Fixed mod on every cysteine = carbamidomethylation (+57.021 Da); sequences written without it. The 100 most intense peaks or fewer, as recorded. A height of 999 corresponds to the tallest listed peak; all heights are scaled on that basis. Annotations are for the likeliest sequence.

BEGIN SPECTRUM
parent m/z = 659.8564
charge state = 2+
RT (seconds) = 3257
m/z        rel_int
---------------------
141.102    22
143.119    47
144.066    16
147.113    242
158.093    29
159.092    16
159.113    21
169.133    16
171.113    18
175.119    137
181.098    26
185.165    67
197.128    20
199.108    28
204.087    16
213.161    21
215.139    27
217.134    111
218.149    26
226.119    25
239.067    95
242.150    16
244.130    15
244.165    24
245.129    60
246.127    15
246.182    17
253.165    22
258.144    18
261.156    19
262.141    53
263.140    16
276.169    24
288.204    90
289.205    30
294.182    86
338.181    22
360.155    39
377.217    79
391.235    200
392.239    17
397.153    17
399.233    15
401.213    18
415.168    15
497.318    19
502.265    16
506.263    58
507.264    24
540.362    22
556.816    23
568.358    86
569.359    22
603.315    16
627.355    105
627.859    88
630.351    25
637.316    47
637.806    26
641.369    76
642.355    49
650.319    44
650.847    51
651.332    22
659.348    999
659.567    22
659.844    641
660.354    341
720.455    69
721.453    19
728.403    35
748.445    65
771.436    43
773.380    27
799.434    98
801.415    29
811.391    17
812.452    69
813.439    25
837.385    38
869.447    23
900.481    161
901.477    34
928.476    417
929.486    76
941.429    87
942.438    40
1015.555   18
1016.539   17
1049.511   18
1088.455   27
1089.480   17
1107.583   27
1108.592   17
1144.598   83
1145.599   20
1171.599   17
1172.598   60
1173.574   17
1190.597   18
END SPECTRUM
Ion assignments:
  147.113 y1
  253.165 b2-NH3
  294.182 y2
  391.235 y3
  392.239 y3 isotope
  399.233 b3
  502.265 y4-H2O
  603.315 y10²⁺
  641.369 b5
  650.847 p-H2O²⁺
  728.403 b6
  771.436 a7
  799.434 b7
  900.481 a8
  901.477 a8 isotope
  928.476 b8
  929.486 b8 isotope
  1049.511 y9
  1144.598 a10
  1145.599 a10 isotope
  1172.598 b10
Proposed peptides:
* IRELESAEPFK | 99%
Modifications: none; Elemental formula: C59H95N15O19; Monoisotopic mass: 1317.6929 Da; Explained intensity: 27%; Backbone bonds with an ion: 9 of 10; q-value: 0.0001; Measured neutral mass: 1317.698 Da

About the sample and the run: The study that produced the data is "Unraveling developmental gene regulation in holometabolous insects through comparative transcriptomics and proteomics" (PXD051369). The sample under study is from Bombyx mori. Recorded for this sample: material: whole animal; time: pupa, day 3 post-pupation; stage: pupa. Digestion protease: trypsin. How were the spectra acquired? On Orbitrap Exploris 480, using HCD.